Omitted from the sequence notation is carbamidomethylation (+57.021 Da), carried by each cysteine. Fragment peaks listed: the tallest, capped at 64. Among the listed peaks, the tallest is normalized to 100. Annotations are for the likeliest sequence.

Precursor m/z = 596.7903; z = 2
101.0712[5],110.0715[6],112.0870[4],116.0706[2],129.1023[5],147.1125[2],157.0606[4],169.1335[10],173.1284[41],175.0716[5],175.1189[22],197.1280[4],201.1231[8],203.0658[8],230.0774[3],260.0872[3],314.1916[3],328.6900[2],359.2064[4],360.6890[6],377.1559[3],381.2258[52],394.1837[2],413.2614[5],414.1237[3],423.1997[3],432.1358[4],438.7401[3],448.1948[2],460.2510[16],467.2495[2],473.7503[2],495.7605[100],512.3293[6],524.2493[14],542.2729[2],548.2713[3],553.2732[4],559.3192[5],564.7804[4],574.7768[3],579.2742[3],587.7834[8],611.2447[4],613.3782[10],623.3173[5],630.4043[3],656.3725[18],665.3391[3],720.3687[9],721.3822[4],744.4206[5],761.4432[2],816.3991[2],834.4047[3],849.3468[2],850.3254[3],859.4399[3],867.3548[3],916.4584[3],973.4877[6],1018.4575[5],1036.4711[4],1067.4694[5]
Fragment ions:
y1 175.12
y5 630.40
y6 761.44
y6²⁺ 381.23
y7²⁺ 438.74
y8²⁺ 467.25
y9²⁺ 495.76
y10²⁺ 553.27
b2 203.07
b3 260.09
b5 432.14
b10 1018.46
y2-NH3 314.19
y3-NH3 413.26
y4-NH3 512.33
y5-NH3 613.38
y6-NH3 744.42
y7-NH3 859.44
y8-NH3 916.46
y9-NH3 973.49
b5-H2O 414.12
a2 175.07
prec-H2O²⁺ 587.78
int. DGG 230.08
Imm-R-NH3 112.09
Peptide: SDGGDMTVVRR (0.99)
Formula: C46H81N17O18S
Matched intensity: 54%
Source protein: Low-density lipoprotein receptor-related protein 2 (Lrp2, A2ARV4)
Position in protein: 941-951
Order taken from the database: T7-R10
Probable co-eluting peptide: TVQQHAGETDPVTTM(ox)R/3 at m/z 596.28, with b2 201.12, y3 423.20, y4 524.25, y5 623.32, b6 665.34, y6 720.37, b10 1067.47

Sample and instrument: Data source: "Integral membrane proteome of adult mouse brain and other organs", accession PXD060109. The sample material stems from Mus musculus. Conditions of this sample: genotype: wild type; material: kidney; extract: integral membrane fraction (carbonate-extracted); time: adult. Digestion: trypsin.